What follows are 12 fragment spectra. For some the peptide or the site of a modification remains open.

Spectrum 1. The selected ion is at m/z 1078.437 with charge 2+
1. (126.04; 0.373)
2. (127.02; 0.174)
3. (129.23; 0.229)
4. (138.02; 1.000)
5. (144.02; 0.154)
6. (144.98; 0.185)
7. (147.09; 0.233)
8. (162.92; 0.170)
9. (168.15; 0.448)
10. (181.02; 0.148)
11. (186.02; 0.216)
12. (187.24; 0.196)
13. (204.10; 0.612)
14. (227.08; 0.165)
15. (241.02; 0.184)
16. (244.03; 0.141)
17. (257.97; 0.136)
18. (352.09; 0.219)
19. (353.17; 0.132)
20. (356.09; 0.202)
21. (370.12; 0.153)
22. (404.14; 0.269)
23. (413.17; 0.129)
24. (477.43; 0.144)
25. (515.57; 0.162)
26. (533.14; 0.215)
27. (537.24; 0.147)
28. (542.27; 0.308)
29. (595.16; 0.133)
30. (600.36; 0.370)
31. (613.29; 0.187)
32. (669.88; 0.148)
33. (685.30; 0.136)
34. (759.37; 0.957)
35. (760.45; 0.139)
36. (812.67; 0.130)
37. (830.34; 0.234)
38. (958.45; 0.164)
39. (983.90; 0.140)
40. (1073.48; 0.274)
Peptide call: not identified

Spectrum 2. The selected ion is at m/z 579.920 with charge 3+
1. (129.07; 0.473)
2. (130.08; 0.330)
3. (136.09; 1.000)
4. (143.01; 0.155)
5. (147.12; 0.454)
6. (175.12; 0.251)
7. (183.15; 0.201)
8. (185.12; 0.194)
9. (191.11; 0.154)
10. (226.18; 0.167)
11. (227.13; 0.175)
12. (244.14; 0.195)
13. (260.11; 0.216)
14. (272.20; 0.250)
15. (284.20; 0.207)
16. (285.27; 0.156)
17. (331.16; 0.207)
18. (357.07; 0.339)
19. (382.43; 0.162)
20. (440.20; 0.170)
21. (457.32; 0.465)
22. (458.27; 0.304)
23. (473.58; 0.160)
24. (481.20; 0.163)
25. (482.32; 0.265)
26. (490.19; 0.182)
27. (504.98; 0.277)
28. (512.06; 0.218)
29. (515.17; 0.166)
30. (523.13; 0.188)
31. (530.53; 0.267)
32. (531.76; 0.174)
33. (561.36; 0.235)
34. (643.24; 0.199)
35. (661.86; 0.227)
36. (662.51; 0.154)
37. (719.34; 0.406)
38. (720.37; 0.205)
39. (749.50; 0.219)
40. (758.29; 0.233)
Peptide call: RAETFGGYDSVGS(+79.97)PSK [90%]
Calculated mass: 1736.7407 Da; Share of listed intensity explained: 40%; Cleavages seen: 4 of 15
Matched peaks:
- y1, 147.12
- y3, 331.16
- b3, 357.07
- b7, 719.34
- y5-H3PO4, 457.32
- y7-H3PO4, 643.24
- b4-H2O, 440.20
- a1 or y1-H2O, 129.07
- b9-H2O++ or y10-H3PO4++, 490.19
- Imm-Y, 136.09
- b7 isotope, 720.37

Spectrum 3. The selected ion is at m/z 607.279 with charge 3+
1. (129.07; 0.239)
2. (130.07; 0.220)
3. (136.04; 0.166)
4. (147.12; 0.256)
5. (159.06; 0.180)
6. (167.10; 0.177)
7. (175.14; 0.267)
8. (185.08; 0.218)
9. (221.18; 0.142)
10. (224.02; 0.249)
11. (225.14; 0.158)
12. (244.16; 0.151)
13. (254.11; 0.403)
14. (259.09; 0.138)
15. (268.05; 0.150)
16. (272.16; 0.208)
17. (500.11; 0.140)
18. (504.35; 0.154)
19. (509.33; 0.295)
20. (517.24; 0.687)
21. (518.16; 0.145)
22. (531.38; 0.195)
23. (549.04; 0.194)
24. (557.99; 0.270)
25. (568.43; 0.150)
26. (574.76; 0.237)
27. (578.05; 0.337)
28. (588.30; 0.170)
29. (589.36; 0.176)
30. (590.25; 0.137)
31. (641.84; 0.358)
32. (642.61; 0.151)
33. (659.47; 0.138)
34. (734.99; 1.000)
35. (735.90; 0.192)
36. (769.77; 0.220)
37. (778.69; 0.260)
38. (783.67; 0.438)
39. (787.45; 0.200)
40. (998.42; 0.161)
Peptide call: SPS(+79.97)WQRPNQAAPSTGR [60%]; or S(+79.97)PSWQRPNQAAPSTGR [35%]
Matched peaks (first sequence):
- y1, 175.14
- y5, 517.24
- y5++, 259.09
- y6, 588.30
- y7, 659.47
- y8, 787.45
- y10, 998.42
- y11++, 578.05
- y12++, 641.84
- y13++, 734.99
- b2, 185.08
- b3-H3PO4, 254.11
- b2-H2O or y3++, 167.10
- y10++ or y5-NH3, 500.11
- prec-H3PO4+++, 574.76
- Imm-W, 159.06
- y5 isotope, 518.16

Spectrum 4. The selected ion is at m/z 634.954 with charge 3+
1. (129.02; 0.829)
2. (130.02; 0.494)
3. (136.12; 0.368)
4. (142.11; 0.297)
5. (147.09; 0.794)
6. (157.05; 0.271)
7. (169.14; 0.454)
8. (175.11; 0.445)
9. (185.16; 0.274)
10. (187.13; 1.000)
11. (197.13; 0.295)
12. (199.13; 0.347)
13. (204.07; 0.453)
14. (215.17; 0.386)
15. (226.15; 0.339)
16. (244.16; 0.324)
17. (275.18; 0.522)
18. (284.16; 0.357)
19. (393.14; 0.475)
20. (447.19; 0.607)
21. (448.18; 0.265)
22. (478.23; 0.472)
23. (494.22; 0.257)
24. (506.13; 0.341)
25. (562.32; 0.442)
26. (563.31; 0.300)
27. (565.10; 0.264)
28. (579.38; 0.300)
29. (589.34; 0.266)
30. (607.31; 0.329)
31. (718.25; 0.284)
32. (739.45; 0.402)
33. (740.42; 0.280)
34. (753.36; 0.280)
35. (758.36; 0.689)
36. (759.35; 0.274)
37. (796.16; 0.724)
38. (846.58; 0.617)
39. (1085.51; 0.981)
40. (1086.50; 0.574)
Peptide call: LTLS(+79.97)EGHPETPVDGDAGK [65%]; or LTLSEGHPET(+79.97)PVDGDAGK [35%]
Matched peaks (first sequence):
- y1, 147.09
- y2, 204.07
- y3, 275.18
- y5, 447.19
- y6, 562.32
- y8, 758.36
- y11, 1085.51
- b2, 215.17
- y15-H3PO4++, 739.45
- y17-H3PO4++, 846.58
- b2-H2O, 197.13
- a2, 187.13
- y8 isotope, 759.35
- y11 isotope, 1086.50

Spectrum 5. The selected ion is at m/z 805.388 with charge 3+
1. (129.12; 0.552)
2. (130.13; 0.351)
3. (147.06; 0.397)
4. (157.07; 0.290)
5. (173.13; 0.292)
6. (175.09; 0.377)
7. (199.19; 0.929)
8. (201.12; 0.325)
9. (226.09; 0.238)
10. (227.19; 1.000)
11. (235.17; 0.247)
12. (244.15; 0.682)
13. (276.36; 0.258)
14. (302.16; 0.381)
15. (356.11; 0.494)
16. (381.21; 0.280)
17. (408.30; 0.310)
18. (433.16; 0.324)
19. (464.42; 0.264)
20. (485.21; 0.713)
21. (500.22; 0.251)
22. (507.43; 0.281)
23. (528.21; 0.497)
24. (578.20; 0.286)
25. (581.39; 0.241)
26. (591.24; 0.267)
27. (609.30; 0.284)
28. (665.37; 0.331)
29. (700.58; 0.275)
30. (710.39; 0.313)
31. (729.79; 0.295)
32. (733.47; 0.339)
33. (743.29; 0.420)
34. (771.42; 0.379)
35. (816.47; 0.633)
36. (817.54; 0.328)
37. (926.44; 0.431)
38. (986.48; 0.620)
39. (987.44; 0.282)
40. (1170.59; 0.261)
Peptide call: IIVNSHS(+79.97)PASSAAISQQDFHPK [70%]; or IIVNS(+79.97)HSPASSAAISQQDFHPK [20%]
Matched peaks (first sequence):
- y1, 147.06
- y2, 244.15
- y3, 381.21
- y4, 528.21
- y6, 771.42
- y8, 986.48
- y10, 1170.59
- b2, 227.19
- b9++, 500.22
- y1-H2O, 129.12
- y2-H2O, 226.09
- b7-H3PO4, 733.47
- b13-H3PO4++, 609.30
- a2, 199.19
- y8 isotope, 987.44

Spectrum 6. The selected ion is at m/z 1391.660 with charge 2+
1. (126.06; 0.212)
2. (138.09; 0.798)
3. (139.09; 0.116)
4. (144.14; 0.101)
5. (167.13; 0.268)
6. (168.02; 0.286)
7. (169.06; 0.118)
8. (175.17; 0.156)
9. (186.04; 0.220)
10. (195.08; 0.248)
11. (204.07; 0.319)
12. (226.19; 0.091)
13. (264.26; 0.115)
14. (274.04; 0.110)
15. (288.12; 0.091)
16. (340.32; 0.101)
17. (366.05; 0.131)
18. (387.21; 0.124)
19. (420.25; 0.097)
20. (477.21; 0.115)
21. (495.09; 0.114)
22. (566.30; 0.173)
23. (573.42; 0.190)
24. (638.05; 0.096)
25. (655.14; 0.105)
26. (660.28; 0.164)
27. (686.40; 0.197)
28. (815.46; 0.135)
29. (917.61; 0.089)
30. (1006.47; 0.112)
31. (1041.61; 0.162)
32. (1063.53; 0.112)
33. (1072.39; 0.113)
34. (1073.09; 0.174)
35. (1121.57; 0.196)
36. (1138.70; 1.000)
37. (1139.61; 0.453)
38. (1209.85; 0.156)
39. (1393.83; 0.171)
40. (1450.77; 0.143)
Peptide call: TGSEPS(+79.97)PPQGGGSLGPSAPPEEIWVLR [60%]; or TGS(+79.97)EPSPPQGGGSLGPSAPPEEIWVLR [20%]; or T(+79.97)GSEPSPPQGGGSLGPSAPPEEIWVLR [10%]; or TGSEPSPPQGGGS(+79.97)LGPSAPPEEIWVLR [10%]
Matched peaks (first sequence):
- y1, 175.17
- y2, 288.12
- y3, 387.21
- y4, 573.42
- y5, 686.40
- y6, 815.46
- y8, 1041.61
- y9, 1138.70
- y10, 1209.85
- y12, 1393.83
- y13, 1450.77
- b13-H3PO4, 1121.57
- y9 isotope, 1139.61

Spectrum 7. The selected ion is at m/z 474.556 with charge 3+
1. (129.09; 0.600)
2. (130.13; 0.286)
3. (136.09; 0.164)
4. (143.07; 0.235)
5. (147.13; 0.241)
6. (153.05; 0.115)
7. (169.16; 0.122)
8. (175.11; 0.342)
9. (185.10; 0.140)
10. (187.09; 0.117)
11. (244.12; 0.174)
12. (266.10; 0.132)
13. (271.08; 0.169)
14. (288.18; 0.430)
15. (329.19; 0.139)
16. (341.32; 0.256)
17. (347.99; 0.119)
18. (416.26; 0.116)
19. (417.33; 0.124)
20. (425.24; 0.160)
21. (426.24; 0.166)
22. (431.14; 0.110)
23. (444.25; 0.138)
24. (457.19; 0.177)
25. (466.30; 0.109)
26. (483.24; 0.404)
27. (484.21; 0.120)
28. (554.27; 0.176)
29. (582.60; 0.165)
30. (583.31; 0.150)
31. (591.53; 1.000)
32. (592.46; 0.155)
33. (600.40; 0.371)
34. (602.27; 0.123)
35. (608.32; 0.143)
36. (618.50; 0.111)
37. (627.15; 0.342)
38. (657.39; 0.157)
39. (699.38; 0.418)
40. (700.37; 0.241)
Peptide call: AAGGRET(+79.97)PQGELR [99%]
Calculated mass: 1420.6460 Da; Share of listed intensity explained: 47%; Cleavages seen: 7 of 12
Matched peaks:
- y1, 175.11
- y2, 288.18
- y3, 417.33
- y5, 602.27
- y6, 699.38
- y9++, 583.31
- b2, 143.07
- b4++, 129.09
- y4-NH3, 457.19
- y11-H3PO4++, 591.53
- y12-H3PO4++, 627.15
- y6 isotope, 700.37

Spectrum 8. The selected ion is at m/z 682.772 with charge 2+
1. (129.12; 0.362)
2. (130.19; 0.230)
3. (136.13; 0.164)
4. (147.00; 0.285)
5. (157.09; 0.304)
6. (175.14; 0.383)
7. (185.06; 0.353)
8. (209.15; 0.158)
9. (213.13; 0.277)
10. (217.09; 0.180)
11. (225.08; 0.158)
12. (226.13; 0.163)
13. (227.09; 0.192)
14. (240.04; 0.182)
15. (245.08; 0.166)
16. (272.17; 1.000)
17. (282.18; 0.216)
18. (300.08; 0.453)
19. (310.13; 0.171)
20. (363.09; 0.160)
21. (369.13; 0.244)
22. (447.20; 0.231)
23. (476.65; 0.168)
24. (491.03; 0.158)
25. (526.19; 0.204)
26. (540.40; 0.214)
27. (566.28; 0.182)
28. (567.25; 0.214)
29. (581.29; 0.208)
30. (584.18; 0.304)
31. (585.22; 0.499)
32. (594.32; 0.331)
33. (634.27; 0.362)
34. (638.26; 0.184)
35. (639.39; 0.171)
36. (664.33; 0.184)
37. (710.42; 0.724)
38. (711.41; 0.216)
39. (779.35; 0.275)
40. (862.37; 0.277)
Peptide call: SPDSTS(+79.97)PSYSTR [90%]; or SPDS(+79.97)TSPSYSTR [5%]
Calculated mass: 1363.5293 Da; Share of listed intensity explained: 46%; Cleavages seen: 6 of 11
Matched peaks (first sequence):
- y1, 175.14
- y3, 363.09
- y4, 526.19
- y6, 710.42
- b2, 185.06
- b3, 300.08
- y7-H3PO4, 779.35
- b3-H2O, 282.18
- b4-H2O, 369.13
- a2, 157.09
- a3, 272.17
- prec-H3PO4++, 634.27
- Imm-Y, 136.13
- y6 isotope, 711.41

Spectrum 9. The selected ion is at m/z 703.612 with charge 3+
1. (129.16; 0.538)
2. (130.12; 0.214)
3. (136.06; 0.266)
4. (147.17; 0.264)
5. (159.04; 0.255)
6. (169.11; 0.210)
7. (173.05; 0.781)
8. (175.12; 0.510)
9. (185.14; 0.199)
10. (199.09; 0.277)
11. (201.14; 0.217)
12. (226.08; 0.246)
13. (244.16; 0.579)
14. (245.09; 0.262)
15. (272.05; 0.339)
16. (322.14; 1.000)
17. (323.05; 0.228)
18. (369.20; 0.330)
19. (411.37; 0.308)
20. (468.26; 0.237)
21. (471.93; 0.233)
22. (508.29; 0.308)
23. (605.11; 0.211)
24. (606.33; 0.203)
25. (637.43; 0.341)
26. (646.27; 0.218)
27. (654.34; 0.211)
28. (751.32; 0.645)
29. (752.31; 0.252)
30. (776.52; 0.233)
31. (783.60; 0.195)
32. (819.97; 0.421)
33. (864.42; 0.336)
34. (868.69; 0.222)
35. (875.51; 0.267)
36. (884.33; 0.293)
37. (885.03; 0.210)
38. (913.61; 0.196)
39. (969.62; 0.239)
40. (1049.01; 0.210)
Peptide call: DGAESSRDS(+79.97)MEINEADFR [60%]; or DGAESS(+79.97)RDSMEINEADFR [30%]; or DGAES(+79.97)SRDSMEINEADFR [5%]
Matched peaks (first sequence):
- y1, 175.12
- y2, 322.14
- y4, 508.29
- y5, 637.43
- y6, 751.32
- y7, 864.42
- y14++, 868.69
- b2, 173.05
- b3, 244.16
- y13-H3PO4++, 776.52
- y14-H3PO4++, 819.97
- y15-H3PO4++, 884.33
- b3-H2O, 226.08
- y10++ or y16+++, 646.27

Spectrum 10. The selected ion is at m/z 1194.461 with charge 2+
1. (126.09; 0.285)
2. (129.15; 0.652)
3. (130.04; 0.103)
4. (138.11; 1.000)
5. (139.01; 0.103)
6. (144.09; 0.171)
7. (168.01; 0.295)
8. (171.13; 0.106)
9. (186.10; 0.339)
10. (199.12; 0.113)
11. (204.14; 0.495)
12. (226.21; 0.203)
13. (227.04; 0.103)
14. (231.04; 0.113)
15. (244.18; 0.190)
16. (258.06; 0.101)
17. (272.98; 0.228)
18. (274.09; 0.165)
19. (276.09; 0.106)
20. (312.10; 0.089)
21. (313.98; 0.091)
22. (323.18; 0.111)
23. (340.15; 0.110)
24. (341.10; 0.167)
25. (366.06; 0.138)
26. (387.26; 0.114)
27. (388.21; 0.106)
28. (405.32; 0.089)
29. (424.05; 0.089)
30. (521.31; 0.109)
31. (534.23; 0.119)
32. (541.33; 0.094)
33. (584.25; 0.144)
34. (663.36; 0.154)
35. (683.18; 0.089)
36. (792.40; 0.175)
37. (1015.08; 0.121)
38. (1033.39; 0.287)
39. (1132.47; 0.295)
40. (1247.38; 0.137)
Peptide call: no reliable match

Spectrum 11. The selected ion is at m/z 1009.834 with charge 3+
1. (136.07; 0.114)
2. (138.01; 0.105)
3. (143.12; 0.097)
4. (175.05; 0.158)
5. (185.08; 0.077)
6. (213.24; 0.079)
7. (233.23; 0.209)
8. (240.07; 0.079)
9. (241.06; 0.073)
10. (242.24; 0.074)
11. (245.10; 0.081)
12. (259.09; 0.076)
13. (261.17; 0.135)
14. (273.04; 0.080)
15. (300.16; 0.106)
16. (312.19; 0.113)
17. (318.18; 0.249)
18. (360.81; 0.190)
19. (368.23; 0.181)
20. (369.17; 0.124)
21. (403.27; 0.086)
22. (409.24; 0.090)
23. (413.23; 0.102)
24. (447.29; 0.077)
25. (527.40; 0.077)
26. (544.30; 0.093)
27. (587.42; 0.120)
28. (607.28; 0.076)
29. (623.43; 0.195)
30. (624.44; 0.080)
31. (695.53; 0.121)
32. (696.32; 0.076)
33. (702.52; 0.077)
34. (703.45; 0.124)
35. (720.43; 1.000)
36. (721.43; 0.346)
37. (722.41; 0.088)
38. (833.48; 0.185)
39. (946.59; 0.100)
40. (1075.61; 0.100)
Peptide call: no confident match

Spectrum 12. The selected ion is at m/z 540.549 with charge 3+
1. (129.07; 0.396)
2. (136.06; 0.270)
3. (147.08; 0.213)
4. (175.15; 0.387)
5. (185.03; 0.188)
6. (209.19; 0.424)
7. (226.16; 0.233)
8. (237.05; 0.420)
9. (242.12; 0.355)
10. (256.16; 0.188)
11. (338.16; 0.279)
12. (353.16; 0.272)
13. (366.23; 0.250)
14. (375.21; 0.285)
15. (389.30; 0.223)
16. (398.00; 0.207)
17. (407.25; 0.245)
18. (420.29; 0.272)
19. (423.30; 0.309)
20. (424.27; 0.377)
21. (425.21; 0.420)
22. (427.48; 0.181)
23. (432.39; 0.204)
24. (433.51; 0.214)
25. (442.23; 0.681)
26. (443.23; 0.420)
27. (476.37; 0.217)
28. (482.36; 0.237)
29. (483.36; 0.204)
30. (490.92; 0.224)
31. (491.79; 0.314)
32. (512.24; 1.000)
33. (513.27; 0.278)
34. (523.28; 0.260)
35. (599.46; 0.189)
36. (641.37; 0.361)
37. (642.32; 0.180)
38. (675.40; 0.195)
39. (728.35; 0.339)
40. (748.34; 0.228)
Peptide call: HVTS(+79.97)NASDSESSYR [35%]; or HVTSNAS(+79.97)DSESSYR [35%]; or HVT(+79.97)SNASDSESSYR [25%]
Matched peaks (first sequence):
- y1, 175.15
- y3, 425.21
- y4, 512.24
- y5, 641.37
- y6, 728.35
- b2, 237.05
- b7++, 389.30
- a2, 209.19
- y2 or b3, 338.16
- b4-H3PO4 or y3-H2O, 407.25
- Imm-Y, 136.06
- y4 isotope, 513.27
- y5 isotope, 642.32

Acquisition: Derived from Mus musculus. Instrument used: Orbitrap Fusion Lumos. Fragment m/z values are accurate only to about 0.5.